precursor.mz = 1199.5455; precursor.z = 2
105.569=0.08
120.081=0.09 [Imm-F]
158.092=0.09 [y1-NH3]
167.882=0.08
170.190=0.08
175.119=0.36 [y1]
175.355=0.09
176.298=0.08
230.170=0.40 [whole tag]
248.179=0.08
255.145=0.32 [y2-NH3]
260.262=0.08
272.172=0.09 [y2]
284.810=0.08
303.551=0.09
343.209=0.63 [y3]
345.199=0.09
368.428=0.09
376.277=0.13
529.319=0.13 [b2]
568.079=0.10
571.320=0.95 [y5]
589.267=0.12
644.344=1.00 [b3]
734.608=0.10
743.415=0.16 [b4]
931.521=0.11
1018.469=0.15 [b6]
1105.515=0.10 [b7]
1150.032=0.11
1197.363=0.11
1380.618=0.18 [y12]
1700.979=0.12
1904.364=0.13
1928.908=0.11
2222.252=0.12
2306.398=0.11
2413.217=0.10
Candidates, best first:
* (tmt)-AK(succ)DVC(cam)DSC(cam)SFNVDVEAPR (fairly confident, 90%)
Elemental formula: C96[13C]4H157N26[15N]O37S2
Monoisotopic mass: 2397.0780 Da
Cleavages seen: 9 of 17
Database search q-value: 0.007
Taxon: Mus musculus

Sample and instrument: This one is from Mus musculus. Sample conditions: strain: C57BL/6 background; material: tibialis anterior muscle; health: mixed: healthy and Duchenne muscular dystrophy models; multiplexed genotypes: wild type, mdx, mdx52 (3 mice each); fraction: IEF fraction 01. Enzyme used for proteolysis: trypsin. Fragmentation by HCD; spectra measured on Q Exactive.